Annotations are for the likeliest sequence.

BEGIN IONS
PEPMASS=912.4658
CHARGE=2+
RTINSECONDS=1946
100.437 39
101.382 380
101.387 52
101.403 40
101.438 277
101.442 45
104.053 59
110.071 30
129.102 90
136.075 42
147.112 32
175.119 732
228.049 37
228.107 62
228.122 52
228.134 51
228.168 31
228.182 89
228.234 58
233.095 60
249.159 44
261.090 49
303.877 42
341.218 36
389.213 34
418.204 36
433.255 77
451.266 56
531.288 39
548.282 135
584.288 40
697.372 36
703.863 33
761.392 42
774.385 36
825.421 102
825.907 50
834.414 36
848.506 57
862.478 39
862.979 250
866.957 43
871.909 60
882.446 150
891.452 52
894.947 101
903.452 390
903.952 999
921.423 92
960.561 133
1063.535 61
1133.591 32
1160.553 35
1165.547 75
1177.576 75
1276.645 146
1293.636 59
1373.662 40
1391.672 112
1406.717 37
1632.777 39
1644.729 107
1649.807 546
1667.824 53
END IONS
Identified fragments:
| m/z | ion |
|---|---|
| 175.119 | y(1) |
| 418.204 | y(3) |
| 531.288 | y(4) |
| 1063.535 | y(8) |
| 1177.576 | y(9) |
| 1276.645 | y(10) |
| 1391.672 | y(11) |
| 774.385 | y(12)++ |
| 433.255 | b(3) |
| 548.282 | b(4) |
| 761.392 | b(6) |
| 921.423 | b(7) |
| 1165.547 | b(9) |
| 1293.636 | b(10) |
| 1406.717 | b(11) |
| 703.863 | b(11)++ |
| 1649.807 | b(13) |
| 1160.553 | y(9)-NH3 |
| 1373.662 | y(11)-H2O |
| 1632.777 | b(13)-NH3 |
| 249.159 | a(2) |
| 903.452 | prec-H2O++ |
| 903.952 | prec-NH3++ |
| 136.075 | imm. Y |
Top candidate: YLRDVNC[Carbamidomethyl]PFKIQDR, 0.99
Modifications: carbamidomethylation on C7 | Chemical formula: C80H126N24O23S | Precursor mass error: +1.2 ppm | Matched intensity: 56% | Backbone bonds with an ion: 10 of 13 | Protein: RNA transcription, translation and transport factor protein (RTRAF, Q9Y224) | Species: Homo sapiens | Precursor neutral mass: 1822.917 Da

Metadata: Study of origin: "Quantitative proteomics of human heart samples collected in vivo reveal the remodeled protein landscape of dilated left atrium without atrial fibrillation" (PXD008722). Source organism: Homo sapiens. The sample: material: right atrium biopsy; clinical group: mitral valve regurgitation; fraction: 4. Digested with trypsin. Acquired on Q Exactive with HCD.